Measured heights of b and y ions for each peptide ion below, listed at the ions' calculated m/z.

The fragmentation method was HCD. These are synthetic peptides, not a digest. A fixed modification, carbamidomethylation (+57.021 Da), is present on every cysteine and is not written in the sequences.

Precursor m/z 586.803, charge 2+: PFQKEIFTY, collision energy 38
  182.081 (1000) (y1)
  245.128 (470) (b2)
  283.129 (750) (y2)
  315.666 (50) (b5 2+)
  372.208 (40) (b6 2+)
  373.187 (550) (b3)
  430.197 (20) (y3)
  496.266 (10) (b8 2+)
  501.282 (180) (b4)
  630.325 (350) (b5)
  743.409 (140) (b6)
  800.419 (50) (y6)
  890.477 (60) (b7)
  928.477 (20) (y7)
  991.525 (10) (b8)
  1075.546 (20) (y8)

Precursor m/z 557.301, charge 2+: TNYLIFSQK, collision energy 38
  147.113 (690) (y1)
  216.098 (1000) (b2)
  275.171 (190) (y2)
  362.203 (540) (y3)
  379.161 (250) (b3)
  492.245 (110) (b4)
  509.272 (600) (y4)
  622.356 (500) (y5)
  735.440 (210) (y6)
  898.503 (160) (y7)

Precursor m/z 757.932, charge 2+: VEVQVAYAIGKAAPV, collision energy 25
  215.139 (1000) (y2)
  229.118 (140) (b2)
  286.176 (50) (y3)
  328.187 (70) (b3)
  456.245 (120) (b4)
  485.308 (30) (y5)
  542.330 (130) (y6)
  555.314 (90) (b5)
  594.343 (10) (y12 2+)
  615.348 (40) (b12 2+)
  626.351 (70) (b6)
  650.867 (20) (b13 2+)
  655.414 (70) (y7)
  726.451 (80) (y8)
  789.414 (40) (b7)
  860.451 (50) (b8)
  889.514 (90) (y9)
  960.551 (130) (y10)
  973.535 (60) (b9)
  1030.557 (10) (b10)
  1059.620 (40) (y11)
  1187.678 (20) (y12)
  1229.689 (40) (b12)
  1286.747 (10) (y13)
  1300.726 (240) (b13)

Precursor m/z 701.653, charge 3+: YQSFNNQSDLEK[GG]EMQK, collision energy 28
  136.075 (1000) (imm Y)
  147.113 (150) (y1)
  275.171 (120) (y2)
  292.129 (620) (b2)
  379.161 (90) (b3)
  389.200 (40) (y5 2+)
  406.212 (190) (y3)
  510.263 (80) (y7 2+)
  526.230 (20) (b4)
  535.254 (230) (y4)
  567.777 (30) (y8 2+)
  611.293 (60) (y9 2+)
  640.273 (50) (b5)
  675.322 (70) (y10 2+)
  732.343 (120) (y11 2+)
  754.315 (40) (b6)
  777.392 (310) (y5)
  789.365 (200) (y12 2+)
  862.899 (120) (y13 2+)
  906.435 (990) (y6)
  970.444 (30) (y15 2+)
  1019.519 (180) (y7)
  1084.433 (70) (b9)
  1134.546 (230) (y8)
  1221.578 (410) (y9)
  1463.679 (50) (y11)
  1577.722 (20) (y12)

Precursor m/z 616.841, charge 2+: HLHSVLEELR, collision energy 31
  175.119 (90) (y1)
  251.150 (630) (b2)
  288.203 (190) (y2)
  388.209 (50) (b3)
  417.246 (50) (y3)
  491.769 (210) (y8 2+)
  546.288 (20) (y4)
  548.311 (70) (y9 2+)
  659.372 (100) (y5)
  758.441 (80) (y6)
  845.473 (500) (y7)
  945.479 (40) (b8)
  982.532 (1000) (y8)
  1095.616 (110) (y9)

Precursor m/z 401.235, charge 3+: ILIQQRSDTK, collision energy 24
  147.113 (40) (y1)
  227.175 (160) (b2)
  248.160 (360) (y2)
  367.693 (10) (y6 2+)
  431.723 (120) (y7 2+)
  477.772 (10) (b8 2+)
  488.265 (1000) (y8 2+)
  544.807 (740) (y9 2+)
  734.379 (50) (y6)
  862.438 (60) (y7)

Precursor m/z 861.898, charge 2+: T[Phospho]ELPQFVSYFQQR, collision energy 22
  175.119 (10) (y1)
  303.178 (20) (y2)
  311.064 (40) (b2)
  424.148 (160) (b3)
  431.236 (30) (y3)
  578.305 (50) (y4)
  650.328 (1000) (y10 2+)
  706.870 (100) (y11 2+)
  741.368 (30) (y5)
  796.328 (20) (b6)
  828.400 (230) (y6)
  895.396 (50) (b7)
  927.468 (80) (y7)
  1074.537 (60) (y8)
  1202.595 (10) (y9)
  1299.648 (320) (y10)

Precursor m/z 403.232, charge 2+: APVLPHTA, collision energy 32
  169.097 (490) (b2)
  191.103 (350) (y2)
  268.166 (240) (b3)
  328.162 (630) (y3)
  425.214 (1000) (y4)
  538.298 (310) (y5)
  637.367 (130) (y6)

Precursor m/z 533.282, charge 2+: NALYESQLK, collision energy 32
  147.113 (110) (y1)
  186.087 (590) (b2)
  260.197 (130) (y2)
  299.171 (510) (b3)
  384.200 (40) (y6 2+)
  388.255 (70) (y3)
  440.742 (30) (y7 2+)
  475.287 (300) (y4)
  604.330 (360) (y5)
  767.393 (1000) (y6)
  806.368 (10) (b7)
  880.477 (550) (y7)
  951.515 (50) (y8)

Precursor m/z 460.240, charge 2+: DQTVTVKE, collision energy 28
  148.060 (250) (y1)
  244.093 (990) (b2)
  276.155 (820) (y2)
  345.140 (230) (b3)
  375.224 (230) (y3)
  386.714 (10) (b7 2+)
  402.727 (20) (y7 2+)
  444.209 (20) (b4)
  476.271 (690) (y4)
  545.257 (30) (b5)
  575.340 (440) (y5)
  676.388 (1000) (y6)